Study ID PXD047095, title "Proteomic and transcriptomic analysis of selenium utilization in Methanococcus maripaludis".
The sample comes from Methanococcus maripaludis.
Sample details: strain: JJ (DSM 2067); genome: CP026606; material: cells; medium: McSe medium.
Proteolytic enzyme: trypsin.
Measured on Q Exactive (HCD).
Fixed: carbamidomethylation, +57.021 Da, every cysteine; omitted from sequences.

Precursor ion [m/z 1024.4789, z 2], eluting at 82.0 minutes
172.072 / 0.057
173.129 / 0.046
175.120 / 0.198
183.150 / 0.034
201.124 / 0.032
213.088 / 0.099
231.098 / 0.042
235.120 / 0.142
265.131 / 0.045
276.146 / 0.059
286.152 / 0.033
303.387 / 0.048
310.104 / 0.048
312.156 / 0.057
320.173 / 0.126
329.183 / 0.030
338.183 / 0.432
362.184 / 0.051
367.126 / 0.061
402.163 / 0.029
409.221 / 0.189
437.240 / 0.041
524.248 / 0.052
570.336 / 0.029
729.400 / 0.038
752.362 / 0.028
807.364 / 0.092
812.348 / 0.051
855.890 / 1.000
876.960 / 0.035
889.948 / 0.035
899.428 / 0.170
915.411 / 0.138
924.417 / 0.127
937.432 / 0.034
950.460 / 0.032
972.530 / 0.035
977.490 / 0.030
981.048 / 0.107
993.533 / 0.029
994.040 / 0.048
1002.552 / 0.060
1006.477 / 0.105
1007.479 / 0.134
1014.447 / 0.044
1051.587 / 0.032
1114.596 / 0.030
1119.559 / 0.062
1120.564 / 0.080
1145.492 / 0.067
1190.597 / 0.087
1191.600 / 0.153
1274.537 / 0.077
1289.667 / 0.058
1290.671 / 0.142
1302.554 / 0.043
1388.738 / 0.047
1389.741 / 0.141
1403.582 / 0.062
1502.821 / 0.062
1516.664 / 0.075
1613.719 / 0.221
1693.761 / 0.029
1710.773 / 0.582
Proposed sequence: TVHPPLEEMDFVEDYAR (very strong)
Elemental formula: C91H134N22O30S; Bond coverage: 13 of 16; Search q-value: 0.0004; Measured neutral mass: 2046.943 Da
Fragment matches:
* 173.129 = a2
* 175.120 = y1
* 201.124 = b2
* 235.120 = internal HP
* 320.173 = b3-H2O
* 338.183 = b3
* 409.221 = y3
* 437.240 = internal PPLE
* 524.248 = y4
* 752.362 = y6
* 807.364 = y13^2
* 855.890 = y14^2
* 899.428 = y7
* 915.411 = y15-H2O^2
* 924.417 = y15^2
* 1014.447 = y8
* 1145.492 = y9
* 1274.537 = y10
* 1403.582 = y11
* 1516.664 = y12
* 1613.719 = y13
* 1693.761 = y14-NH3
* 1710.773 = y14